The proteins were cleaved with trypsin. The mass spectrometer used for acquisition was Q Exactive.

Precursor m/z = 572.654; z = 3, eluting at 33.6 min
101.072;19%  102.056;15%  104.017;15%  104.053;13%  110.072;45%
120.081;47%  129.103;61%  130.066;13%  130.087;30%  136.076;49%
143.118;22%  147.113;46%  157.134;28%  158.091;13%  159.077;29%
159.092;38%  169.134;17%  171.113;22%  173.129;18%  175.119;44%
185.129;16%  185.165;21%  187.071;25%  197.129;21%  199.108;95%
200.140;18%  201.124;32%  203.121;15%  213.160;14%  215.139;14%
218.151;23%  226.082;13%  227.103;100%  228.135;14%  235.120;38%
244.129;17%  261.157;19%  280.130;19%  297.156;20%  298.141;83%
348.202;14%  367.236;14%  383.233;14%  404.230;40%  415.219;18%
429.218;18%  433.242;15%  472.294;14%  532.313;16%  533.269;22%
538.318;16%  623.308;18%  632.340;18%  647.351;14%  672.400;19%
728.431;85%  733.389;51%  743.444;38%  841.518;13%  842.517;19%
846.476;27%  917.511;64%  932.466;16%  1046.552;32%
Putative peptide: QNVEGLPHIPVVAASGK (fairly high)
Theoretical neutral mass: 1714.9366 Da
Backbone bonds with an ion: 6 of 16
Fragment ions: y8 (728.431); y1-H2O (129.103); y1 (147.113); imm(H) (110.072); y1-NH3 (130.087); a1 (101.072); b8-H2O²⁺ (429.218); y11²⁺ (538.318); y6 (532.313); imm(E) (102.056); y5 (433.242); y9 (841.518); b2-NH3 (226.082)